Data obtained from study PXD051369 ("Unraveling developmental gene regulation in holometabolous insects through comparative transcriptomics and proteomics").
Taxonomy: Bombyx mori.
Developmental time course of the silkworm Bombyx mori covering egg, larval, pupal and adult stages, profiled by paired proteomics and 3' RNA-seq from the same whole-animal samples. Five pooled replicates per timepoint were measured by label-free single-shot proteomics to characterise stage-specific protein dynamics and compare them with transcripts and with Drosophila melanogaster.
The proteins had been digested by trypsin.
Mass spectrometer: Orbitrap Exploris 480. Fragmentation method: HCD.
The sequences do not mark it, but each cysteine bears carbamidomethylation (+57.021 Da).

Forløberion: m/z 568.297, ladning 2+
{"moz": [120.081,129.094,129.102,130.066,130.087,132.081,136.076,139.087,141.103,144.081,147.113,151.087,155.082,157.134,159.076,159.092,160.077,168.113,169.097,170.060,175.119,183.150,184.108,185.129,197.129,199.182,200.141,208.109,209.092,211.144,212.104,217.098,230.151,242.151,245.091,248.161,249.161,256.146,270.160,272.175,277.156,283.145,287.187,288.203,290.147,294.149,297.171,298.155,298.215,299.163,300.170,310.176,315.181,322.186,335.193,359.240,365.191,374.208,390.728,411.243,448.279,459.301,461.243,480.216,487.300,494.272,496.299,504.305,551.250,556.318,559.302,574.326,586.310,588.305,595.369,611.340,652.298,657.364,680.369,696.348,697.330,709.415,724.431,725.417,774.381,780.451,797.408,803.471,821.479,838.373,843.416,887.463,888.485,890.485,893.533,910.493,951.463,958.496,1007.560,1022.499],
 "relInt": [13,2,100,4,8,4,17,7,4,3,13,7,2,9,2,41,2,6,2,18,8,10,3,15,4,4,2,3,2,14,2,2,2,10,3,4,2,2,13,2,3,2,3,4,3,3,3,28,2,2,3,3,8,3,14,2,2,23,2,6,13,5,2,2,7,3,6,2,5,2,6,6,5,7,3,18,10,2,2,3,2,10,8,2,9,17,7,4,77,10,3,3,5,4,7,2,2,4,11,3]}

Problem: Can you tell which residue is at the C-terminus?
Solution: Lysine (K)

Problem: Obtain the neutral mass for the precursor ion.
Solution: 1134.579 Da [(m/z − 1.00728) × 2].

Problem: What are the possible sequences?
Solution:
#1 IAIWTADAM[Oxidation]K [near certain, 99%]

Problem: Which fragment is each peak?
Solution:
| m/z | ion |
|---|---|
| 129.102 | y1-H2O |
| 130.087 | y1-NH3 |
| 147.113 | y1 |
| 157.134 | a2 |
| 159.092 | W immonium |
| 185.129 | b2 |
| 230.151 | y2-CH4SO |
| 294.149 | y2 |
| 298.215 | b3 |
| 480.216 | y4 |
| 551.250 | y5 |
| 652.298 | y6 |
| 774.381 | y7-CH4SO |
| 838.373 | y7 |
| 887.463 | y8-CH4SO |
| 951.463 | y8 |
| 958.496 | y9-CH4SO |
| 1022.499 | y9 |

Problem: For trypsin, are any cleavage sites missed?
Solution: Missed cleavages: none.

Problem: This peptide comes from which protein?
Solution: eIF-4F 25 kDa subunit (732913, Q1HPI1), residues 158 to 167.

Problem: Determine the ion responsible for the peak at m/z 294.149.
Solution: It is y2 at m/z 294.149: the last 2 residues (MK), charge 1+.

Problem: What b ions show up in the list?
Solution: b2 and b3.